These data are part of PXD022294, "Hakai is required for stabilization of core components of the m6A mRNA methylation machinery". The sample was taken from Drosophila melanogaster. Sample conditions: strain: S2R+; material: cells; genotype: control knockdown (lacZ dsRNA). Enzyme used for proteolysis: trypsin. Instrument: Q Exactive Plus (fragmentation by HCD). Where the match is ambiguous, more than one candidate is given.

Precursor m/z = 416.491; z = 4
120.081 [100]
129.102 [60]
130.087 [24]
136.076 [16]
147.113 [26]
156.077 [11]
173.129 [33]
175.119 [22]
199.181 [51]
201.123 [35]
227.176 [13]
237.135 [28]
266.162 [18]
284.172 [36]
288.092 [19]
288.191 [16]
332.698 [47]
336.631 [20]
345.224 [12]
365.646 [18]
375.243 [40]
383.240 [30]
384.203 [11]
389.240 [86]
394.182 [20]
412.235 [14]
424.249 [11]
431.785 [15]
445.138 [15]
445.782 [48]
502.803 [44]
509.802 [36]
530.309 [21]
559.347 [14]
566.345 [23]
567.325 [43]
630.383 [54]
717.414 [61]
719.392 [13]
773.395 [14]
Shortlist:
1. RKLEHLINEFVHK: 0.99
Modified residues: none; Elemental formula: C76H123N23O19; Monoisotopic mass: 1661.9366 Da; Species: Drosophila melanogaster; Stretches of unproven order: R1-H5
Assignments: y(1) = 147.113, y(2) = 284.172, y(3) = 383.240, y(4) = 530.309, y(6) = 773.395, b(5)²⁺ = 332.698, b(6)²⁺ = 389.240, b(7)²⁺ = 445.782, b(8)²⁺ = 502.803, b(9)²⁺ = 567.325, y(1)-H2O = 129.102, y(1)-NH3 = 130.087, y(2)-H2O = 266.162, prec-NH3⁴⁺ = 412.235, LI-CO internal = 199.181, LI internal = 227.176, VH internal = 237.135, FVH internal = 384.203, Imm-F = 120.081